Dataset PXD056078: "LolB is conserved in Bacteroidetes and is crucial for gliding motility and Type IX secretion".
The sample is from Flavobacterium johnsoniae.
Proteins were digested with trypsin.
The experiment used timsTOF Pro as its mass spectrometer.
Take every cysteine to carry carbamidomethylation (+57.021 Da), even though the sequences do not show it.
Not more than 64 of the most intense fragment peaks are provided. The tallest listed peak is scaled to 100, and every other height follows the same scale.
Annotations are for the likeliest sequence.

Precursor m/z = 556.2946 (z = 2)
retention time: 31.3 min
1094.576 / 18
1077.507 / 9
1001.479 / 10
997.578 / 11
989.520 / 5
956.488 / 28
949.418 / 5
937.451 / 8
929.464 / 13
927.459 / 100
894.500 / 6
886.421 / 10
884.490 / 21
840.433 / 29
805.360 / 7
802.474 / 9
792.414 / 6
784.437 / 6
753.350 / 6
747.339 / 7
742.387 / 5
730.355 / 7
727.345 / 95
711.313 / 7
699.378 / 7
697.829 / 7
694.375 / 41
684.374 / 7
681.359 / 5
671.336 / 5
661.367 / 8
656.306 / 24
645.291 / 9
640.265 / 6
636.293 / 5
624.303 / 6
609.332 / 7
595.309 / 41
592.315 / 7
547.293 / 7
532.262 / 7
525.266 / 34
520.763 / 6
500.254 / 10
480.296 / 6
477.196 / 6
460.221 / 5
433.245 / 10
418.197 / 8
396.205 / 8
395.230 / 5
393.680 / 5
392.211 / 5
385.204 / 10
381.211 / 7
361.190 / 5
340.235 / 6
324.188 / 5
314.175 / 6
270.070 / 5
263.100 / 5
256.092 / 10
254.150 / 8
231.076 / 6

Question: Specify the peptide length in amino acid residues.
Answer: Its length is 10 residues.

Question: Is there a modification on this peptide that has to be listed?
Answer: Nope.

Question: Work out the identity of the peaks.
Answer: 254.150 b3-H2O+ | 525.266 y4+ | 547.293 precursor-H2O++ | 656.306 y5+ | 727.345 y6+ | 840.433 y7+ | 927.459 y8+

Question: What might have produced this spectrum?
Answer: ALSLAMQSYK
Probability correct: 0.99
Lower-ranked matches: none close

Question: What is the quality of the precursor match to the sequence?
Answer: That is an error of +0.3 ppm, since the calculated m/z is 556.2944.